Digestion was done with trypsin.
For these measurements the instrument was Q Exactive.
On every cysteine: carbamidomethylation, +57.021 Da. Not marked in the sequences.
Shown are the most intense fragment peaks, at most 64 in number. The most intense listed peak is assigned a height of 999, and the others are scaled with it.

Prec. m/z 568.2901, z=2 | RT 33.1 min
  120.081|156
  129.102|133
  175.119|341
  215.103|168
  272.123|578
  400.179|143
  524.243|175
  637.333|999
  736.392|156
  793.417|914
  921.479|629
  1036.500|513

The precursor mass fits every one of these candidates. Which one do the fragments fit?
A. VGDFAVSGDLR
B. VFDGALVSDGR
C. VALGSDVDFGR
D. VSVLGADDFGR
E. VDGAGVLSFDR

Result: E, VDGAGVLSFDR.

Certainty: confident
What each peak is:
* 637.333 = y5
* 793.417 = y7
* 921.479 = y9
* 272.123 = b3
* 1036.500 = y10
* 175.119 = y1
* 524.243 = y4
* 215.103 = b2
* 736.392 = y6
* 120.081 = imm(F)
* 400.179 = b5